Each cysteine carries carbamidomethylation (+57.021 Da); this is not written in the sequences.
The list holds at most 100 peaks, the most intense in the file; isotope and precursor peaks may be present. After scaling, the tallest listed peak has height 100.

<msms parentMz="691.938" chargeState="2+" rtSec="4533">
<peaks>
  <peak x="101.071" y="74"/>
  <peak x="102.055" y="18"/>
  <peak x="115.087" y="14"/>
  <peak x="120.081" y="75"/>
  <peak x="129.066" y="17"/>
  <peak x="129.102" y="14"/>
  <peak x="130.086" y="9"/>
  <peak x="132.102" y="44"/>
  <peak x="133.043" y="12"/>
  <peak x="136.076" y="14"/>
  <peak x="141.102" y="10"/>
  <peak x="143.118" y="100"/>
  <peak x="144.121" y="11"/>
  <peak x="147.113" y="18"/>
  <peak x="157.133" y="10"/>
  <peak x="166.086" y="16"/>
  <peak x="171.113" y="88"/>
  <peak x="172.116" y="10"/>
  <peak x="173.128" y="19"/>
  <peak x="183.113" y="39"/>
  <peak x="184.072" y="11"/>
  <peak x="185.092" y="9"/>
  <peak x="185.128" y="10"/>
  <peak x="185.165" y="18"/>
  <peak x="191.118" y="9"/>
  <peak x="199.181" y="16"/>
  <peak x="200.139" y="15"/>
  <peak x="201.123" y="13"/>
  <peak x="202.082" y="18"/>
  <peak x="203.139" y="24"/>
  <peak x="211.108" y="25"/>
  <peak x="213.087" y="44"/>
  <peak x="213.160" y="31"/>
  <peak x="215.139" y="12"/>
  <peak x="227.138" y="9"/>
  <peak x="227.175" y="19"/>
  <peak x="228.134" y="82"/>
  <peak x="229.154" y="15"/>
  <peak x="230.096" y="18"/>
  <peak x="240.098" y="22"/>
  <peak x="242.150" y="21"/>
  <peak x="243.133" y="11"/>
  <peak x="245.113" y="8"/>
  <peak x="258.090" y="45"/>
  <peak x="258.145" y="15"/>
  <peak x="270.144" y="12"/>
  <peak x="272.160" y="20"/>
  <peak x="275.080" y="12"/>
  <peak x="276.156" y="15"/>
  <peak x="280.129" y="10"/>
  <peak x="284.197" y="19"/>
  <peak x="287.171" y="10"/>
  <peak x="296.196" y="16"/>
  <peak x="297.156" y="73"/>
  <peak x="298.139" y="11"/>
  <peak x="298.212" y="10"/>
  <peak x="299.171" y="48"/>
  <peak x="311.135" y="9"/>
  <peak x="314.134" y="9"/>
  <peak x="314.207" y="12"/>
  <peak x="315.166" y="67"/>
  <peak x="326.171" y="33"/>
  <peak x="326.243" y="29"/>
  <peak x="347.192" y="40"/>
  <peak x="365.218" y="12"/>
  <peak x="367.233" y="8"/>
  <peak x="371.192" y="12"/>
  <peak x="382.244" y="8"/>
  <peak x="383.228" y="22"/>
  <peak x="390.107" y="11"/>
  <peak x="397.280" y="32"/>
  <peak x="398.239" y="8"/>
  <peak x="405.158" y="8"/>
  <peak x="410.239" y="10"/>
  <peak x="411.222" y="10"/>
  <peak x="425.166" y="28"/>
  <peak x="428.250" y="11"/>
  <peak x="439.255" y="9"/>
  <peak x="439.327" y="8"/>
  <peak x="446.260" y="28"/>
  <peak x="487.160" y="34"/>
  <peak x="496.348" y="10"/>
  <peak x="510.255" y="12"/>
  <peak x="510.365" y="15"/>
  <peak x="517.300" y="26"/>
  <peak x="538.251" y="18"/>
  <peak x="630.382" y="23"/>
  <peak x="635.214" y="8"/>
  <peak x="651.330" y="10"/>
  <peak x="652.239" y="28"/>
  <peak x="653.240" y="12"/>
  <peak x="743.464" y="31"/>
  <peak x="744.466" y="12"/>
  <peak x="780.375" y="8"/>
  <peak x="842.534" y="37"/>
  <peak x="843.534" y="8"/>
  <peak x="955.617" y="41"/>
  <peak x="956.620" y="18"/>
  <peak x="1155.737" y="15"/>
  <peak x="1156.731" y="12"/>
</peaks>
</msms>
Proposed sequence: LNSILVLLAVAEK
Assignment confidence: secure, 99%
Alternatives: none in contention
Mods: none
Elemental formula: C64H115N15O18
Theoretical neutral mass: 1381.8545 Da
Explained intensity: 39%
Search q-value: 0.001
Source protein: Uncharacterized protein (Synpcc7942_1776, Q31MB3)
Residues: 71-83
Species: Synechococcus elongatus
Cleavage: one end was not made by the enzyme
Residues whose order the peaks leave open: L1-N2
Explained peaks: 147.113 y1 +K, 276.156 y2 +E, 347.192 y3 +A, 446.260 y4 +V, 517.300 y5 +A, 630.382 y6 +L, 743.464 y7 +L, 842.534 y8 +V, 955.617 y9 +L, 1155.737 y11 +SI, 228.134 b2 +LN, 315.166 b3 +S, 428.250 b4 +I, 129.102 y1-H2O, 130.086 y1-NH3, 258.145 y2-H2O, 211.108 b2-NH3, 297.156 b3-H2O, 298.139 b3-NH3, 410.239 b4-H2O, 411.222 b4-NH3, 200.139 a2, 287.171 a3, 242.150 int(AVA), 284.197 int(LAV), 296.196 int(SIL-H2O), 298.212 int(LLA), 314.207 int(SIL), 326.243 int(ILV), 371.192 int(AVAE), 397.280 int(VLLA), 439.327 int(ILVL), 102.055 Imm-E, 744.466 y7 iso1, 843.534 y8 iso1, 956.620 y9 iso1, 1156.731 y11 iso1

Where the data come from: The sample was prepared from Synechococcus elongatus PCC 7942 = FACHB-805. Isolated thylakoid membranes digested in-solution with trypsin (Rapigest, ammonium bicarbonate), C18 StageTip desalting; nanoLC-MS/MS on a Q Exactive in data-dependent top-10 mode; label-free quantification in Progenesis QI. Sample details: strain: PCC 7942; material: isolated thylakoid membranes; genotype: wild type; medium: BG11; treatment: growth light (40 µmol photons m-2 s-1); time: 14 days. Digestion was done with trypsin. The instrument was Q Exactive.